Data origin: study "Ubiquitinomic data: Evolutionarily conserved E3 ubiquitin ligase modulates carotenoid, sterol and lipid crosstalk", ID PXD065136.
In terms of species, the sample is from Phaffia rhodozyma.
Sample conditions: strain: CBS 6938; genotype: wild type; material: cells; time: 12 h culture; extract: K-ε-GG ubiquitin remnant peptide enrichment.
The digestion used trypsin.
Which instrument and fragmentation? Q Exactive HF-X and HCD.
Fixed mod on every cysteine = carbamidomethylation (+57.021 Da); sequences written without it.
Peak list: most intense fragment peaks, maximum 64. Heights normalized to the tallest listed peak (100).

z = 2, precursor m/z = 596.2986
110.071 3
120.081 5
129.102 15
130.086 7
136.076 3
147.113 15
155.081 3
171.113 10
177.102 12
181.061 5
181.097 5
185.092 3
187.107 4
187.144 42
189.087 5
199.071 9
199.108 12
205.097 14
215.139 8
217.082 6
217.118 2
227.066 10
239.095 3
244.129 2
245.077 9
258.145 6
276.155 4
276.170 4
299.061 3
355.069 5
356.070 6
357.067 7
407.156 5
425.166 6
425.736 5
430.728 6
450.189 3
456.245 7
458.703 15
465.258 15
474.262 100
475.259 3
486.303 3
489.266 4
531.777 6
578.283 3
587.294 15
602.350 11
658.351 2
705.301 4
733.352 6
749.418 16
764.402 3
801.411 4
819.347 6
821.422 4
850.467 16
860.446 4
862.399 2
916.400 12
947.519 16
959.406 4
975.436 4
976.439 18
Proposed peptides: {"EDPTFKPTEK": 0.99}
Chemical formula: C53H82N12O19
Calculated mass: 1190.5819 Da
Precursor error: +0.6 ppm
Cleavages seen: 7 of 9
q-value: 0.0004
Source protein: 60s ribosomal protein l5 (A0A0F7SHW7)
Species: Phaffia rhodozyma
Observed mass: 1190.583 Da
Interpreted peaks: 120.081 is Imm-F, 129.102 is y1-18, 130.086 is y1-17, 147.113 is y1, 171.113 is int. PT-28, 181.097 is int. PT-18, 199.108 is int. PT, 217.082 is a2, 227.066 is b2-18, 245.077 is b2, 258.145 is y2-18, 276.155 is y2, 276.170 is int. FK, 425.166 is b4-18, 425.736 is y7(2+), 456.245 is y4-18, 465.258 is y8-18(2+), 531.777 is y9(2+), 587.294 is precursor-18(2+), 602.350 is y5, 749.418 is y6, 850.467 is y7, 947.519 is y8